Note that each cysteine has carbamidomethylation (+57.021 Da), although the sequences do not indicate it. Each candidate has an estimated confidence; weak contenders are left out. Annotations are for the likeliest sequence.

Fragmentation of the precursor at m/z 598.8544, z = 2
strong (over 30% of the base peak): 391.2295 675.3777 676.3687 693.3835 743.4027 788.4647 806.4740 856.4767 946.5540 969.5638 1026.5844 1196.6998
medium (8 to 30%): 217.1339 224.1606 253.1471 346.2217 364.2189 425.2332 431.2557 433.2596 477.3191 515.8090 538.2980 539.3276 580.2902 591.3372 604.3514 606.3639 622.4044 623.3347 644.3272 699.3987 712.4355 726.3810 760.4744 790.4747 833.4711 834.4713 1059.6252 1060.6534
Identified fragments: 391.2295 = y3 +PFK, 591.3372 = y5 +SI, 833.4711 = y7 +LE, 946.5540 = y8 +L, 1059.6252 = y9 +I, 477.3191 = b4, 606.3639 = b5 +E, 693.3835 = b6 +S, 806.4740 = b7 +I, 346.2217 = b3-18, 675.3777 = b6-18, 788.4647 = b7-18, 1196.6998 = p
Ranking:
#1 HILLESIPFK (prob. 99%)
Modifications: none
Calculated mass: 1195.6965 Da
Matched intensity: 51%
Bonds covered: 7 of 9
Source protein: A kinase (PRKA) anchor protein 14 (Akap14, Q3V0I7)
Protein's organism: Mus musculus
Observed mass: 1195.694 Da
Order not shown by the fragments: P8-K10

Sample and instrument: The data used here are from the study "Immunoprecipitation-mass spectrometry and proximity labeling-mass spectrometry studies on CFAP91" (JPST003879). The sample originates from Mus musculus. Sample conditions: method: nanoLC-MS/MS, timsTOF Pro. The protease here was trypsin.